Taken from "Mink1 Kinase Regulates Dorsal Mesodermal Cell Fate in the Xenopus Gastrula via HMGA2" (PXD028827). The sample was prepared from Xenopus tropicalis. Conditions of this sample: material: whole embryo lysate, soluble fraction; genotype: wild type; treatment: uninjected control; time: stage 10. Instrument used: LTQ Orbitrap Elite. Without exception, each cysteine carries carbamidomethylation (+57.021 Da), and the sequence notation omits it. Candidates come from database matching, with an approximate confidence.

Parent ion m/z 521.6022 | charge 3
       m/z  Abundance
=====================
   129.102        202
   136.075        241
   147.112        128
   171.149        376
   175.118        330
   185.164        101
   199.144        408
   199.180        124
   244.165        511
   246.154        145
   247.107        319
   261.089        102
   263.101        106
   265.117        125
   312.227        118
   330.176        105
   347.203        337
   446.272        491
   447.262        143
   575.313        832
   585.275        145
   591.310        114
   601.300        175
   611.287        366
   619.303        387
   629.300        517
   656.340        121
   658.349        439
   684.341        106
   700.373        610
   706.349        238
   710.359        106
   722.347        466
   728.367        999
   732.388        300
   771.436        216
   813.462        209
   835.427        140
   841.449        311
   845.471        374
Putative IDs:
1) ARDQGTVIM(ox)EVTAR | 99%
Mods: oxidation on M9; Formula: C63H111N21O23S; Calculated monoisotopic mass: 1561.7882 Da; Error: -2.2 ppm; Intensity explained: 59%; Cleavages seen: 8 of 13; Precursor neutral mass: 1561.785 Da; Order not shown by the fragments: A1-T6
Peak identities:
  175.118 y1
  246.154 y2
  347.203 y3
  446.272 y4
  575.313 y5
  722.347 y6
  835.427 y7
  629.300 b6
  728.367 b7
  841.449 b8
  330.176 y3-NH3
  658.349 y6-CH4SO
  771.436 y7-CH4SO
  611.287 b6-H2O
  710.359 b7-H2O
  601.300 a6
  700.373 a7
  813.462 a8